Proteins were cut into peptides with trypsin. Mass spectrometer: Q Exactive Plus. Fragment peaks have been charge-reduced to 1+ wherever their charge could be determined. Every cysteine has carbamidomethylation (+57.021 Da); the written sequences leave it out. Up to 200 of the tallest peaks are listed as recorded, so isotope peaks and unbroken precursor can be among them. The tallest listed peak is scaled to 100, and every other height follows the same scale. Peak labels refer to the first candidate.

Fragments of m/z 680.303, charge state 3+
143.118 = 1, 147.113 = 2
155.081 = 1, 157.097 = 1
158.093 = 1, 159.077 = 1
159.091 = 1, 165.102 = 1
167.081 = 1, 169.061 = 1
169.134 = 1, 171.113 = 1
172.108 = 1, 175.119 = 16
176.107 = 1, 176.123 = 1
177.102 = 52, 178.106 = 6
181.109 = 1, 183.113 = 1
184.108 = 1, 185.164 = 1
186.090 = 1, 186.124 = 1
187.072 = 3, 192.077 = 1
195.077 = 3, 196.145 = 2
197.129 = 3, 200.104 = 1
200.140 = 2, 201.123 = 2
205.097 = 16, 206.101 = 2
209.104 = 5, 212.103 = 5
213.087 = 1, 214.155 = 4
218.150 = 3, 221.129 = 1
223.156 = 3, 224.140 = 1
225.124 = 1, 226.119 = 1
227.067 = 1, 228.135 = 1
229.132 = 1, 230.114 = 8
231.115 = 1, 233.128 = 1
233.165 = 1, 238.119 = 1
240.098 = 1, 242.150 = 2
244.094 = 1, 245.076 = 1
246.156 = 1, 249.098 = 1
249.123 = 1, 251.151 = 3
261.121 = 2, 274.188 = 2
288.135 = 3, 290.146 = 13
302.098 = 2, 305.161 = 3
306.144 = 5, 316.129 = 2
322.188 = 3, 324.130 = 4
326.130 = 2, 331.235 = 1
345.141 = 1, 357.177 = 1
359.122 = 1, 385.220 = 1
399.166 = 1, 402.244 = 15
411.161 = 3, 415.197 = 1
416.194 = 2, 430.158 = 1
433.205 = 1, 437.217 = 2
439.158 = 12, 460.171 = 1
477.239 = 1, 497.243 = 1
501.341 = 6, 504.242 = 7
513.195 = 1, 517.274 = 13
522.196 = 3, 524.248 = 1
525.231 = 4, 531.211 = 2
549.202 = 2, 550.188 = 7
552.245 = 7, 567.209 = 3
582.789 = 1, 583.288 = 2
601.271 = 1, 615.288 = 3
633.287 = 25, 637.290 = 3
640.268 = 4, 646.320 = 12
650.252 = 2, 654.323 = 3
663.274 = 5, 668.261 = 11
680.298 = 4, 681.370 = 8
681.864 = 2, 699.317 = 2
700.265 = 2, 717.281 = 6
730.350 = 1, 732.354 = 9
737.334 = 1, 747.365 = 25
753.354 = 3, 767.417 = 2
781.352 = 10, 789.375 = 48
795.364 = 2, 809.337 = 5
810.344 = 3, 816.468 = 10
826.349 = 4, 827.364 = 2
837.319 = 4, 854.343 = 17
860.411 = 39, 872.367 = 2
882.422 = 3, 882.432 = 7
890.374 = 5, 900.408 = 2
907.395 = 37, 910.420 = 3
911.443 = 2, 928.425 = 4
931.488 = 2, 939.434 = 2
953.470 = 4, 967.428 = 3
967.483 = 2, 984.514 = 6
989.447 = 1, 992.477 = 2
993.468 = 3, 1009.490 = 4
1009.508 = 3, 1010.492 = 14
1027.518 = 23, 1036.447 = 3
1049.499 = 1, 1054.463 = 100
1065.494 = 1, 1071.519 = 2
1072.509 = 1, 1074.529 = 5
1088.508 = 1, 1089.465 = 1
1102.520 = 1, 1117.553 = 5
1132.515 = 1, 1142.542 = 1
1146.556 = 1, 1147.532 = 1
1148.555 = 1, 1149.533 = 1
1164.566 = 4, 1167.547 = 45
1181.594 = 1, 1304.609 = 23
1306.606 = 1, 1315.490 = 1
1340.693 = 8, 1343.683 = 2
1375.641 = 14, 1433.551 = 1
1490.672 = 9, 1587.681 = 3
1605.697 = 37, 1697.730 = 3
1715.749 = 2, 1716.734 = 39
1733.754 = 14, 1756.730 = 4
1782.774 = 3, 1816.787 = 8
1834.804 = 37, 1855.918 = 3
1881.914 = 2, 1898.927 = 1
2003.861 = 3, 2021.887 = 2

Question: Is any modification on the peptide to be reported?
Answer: The answer is no.

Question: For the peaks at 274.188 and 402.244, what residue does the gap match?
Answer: Gap 128.056: glutamine (Q), residue mass 128.059.

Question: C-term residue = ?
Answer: Arginine, written R.

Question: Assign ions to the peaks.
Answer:
175.12  y1
274.19  y2
402.24  y3
517.27  y4
646.32  y5
747.37  y6
907.40  y7
1054.46  y8
1167.55  y9
1304.61  y10
1375.64  y11
1490.67  y12
1605.70  y13
1733.75  y14
1834.80  y15
205.10  b2
306.14  b3
1132.52  b10
158.09  y1-NH3
385.22  y3-NH3
890.37  y7-NH3
1036.45  y8-H2O
1149.53  y9-H2O
1587.68  y13-H2O
1715.75  y14-H2O
1716.73  y14-NH3
1816.79  y15-H2O
288.14  b3-H2O
416.19  b4-H2O
717.28  b7-H2O
854.34  b8-H2O
967.43  b9-H2O
177.10  a2
680.30  precursor^3
159.08  internal DA-CO
181.11  internal AH-CO
187.07  internal DA
200.14  internal QV-CO
209.10  internal AH
212.10  internal TQ-H2O
221.13  internal FT-CO
223.16  internal HI-CO
227.07  internal ED-H2O
228.14  internal QV
230.11  internal TQ
231.12  internal FT-H2O
244.09  internal QD
245.08  internal ED
249.12  internal FT
251.15  internal HI
302.10  internal DDA
322.19  internal AHI
324.13  internal DAH
345.14  internal TQD
359.12  internal QDD
430.16  internal QDDA
437.22  internal DAHI
439.16  internal DDAH
460.17  internal TQDD
176.12  y1 13C
178.11  a2 13C
206.10  b2 13C

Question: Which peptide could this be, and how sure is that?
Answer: GFTQDDAHIFCTEDQVR
Certainty: 99%

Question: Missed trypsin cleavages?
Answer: No missed cleavages.

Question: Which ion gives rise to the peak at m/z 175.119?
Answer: The peak at m/z 175.119 is the ion y1, which here means the last residue (R), charge 1+.